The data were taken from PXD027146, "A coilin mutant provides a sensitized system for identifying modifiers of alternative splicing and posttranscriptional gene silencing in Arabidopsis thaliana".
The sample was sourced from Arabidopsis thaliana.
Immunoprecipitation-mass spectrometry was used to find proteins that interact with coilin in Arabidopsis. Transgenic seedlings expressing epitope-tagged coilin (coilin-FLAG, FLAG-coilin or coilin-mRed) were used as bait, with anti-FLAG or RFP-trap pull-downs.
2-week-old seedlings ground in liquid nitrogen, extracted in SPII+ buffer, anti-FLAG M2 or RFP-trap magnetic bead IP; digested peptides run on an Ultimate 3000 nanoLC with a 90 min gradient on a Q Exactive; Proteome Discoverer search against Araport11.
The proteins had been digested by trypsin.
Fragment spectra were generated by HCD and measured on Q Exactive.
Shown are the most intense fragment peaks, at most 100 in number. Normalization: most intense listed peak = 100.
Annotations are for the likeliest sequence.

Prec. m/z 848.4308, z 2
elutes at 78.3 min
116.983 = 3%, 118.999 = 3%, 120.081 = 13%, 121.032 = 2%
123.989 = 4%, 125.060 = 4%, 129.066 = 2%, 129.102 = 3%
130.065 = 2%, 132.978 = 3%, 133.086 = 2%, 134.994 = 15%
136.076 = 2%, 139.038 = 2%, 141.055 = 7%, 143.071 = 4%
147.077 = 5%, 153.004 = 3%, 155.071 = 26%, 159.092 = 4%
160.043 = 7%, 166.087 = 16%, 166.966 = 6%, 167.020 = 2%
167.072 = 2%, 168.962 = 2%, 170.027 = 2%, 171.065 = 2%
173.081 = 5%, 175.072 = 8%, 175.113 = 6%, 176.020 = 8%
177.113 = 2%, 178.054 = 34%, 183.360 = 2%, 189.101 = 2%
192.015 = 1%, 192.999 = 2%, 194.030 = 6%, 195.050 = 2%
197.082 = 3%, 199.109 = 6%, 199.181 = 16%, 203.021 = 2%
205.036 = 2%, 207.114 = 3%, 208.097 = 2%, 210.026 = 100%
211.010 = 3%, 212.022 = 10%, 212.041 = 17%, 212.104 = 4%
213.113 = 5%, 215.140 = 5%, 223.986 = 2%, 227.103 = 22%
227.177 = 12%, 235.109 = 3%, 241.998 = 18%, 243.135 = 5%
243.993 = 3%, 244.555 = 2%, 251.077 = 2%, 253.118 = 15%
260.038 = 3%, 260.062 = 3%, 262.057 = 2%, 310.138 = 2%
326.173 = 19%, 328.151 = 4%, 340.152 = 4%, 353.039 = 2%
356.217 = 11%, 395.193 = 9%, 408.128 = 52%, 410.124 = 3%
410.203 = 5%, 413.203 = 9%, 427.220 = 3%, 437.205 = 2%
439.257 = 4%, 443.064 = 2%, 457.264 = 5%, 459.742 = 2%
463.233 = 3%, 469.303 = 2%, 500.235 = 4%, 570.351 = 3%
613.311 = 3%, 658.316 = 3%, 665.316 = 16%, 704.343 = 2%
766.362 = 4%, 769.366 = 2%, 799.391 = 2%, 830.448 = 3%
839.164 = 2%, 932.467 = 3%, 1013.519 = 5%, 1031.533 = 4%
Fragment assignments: F immonium at 120.081 | W immonium at 159.092 | y1 at 166.087 | a2 at 199.181 | b2 at 227.177 | y2-H2O at 235.109 | y2 at 253.118 | y3 at 340.152 | b3 at 356.217 | b4 at 469.303 | b5 at 570.351 | y6 at 665.316 | y7 at 766.362 | b9-H2O at 1013.519 | b9 at 1031.533
Proposed peptide: LIELTSSWTPEVSSF
Match probability: 99%
Cleavages seen: 9 of 14
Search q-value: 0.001
Protein: Coilin (COIL, Q8RWK8)
Residues: 430-444
Protein's organism: Arabidopsis thaliana
Cleavage: one end was not made by the enzyme